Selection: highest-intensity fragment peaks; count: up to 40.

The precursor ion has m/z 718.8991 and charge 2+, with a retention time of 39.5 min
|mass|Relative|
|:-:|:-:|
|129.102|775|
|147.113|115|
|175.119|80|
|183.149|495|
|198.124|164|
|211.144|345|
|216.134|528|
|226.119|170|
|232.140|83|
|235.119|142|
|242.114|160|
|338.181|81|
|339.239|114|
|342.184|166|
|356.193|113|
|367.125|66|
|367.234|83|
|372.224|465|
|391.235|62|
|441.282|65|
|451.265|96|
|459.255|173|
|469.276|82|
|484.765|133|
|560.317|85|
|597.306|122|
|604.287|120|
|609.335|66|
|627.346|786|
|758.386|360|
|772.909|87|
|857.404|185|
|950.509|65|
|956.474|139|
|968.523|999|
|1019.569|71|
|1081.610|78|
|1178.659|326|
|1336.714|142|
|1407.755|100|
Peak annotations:
147.11 → y1 +K
372.22 → y3 +PQ
459.26 → y4 +S
627.35 → y6 +PA
758.39 → y7 +M
968.52 → y9 +PI
484.77 → y9++
1081.61 → y10 +I
1178.66 → y11 +P
356.19 → b3 +(carb)-SKP
469.28 → b4 +I
129.10 → y1-H2O
609.34 → y6-H2O
950.51 → y9-H2O
242.11 → b2-NH3
338.18 → b3-H2O
451.27 → b4-H2O
441.28 → a4
183.15 → internal PI-CO
198.12 → internal PQ-CO
211.14 → internal PI
226.12 → internal PQ
339.24 → internal KPI
342.18 → internal PIM
597.31 → internal PIMPAS
Leading candidate: (carb)-SKPIPIMPASPQK
How sure: 0.99
PTMs: carbamylation on the N-terminus
Formula: C64H109N17O18S
Monoisotopic mass: 1435.7857 Da
Mass error: -1.4 ppm
Protein match: Dynamin-1-like protein (DNM1L, O00429)
Residues: 607-619
Precursor neutral mass: 1435.784 Da
Stretches of unproven order: S1-K2, P5-I6, P8-A9, P11-Q12

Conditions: Organism(s): Homo sapiens. Experimental condition: clinical group: histologically normal; time: adult; material: CD4+ T cells; extract: basic reversed-phase peptide fractionation; method: basic reversed-phase fractionation, LTQ Orbitrap Elite; fraction: 24. The digestion used trypsin. Fragmentation technique: HCD.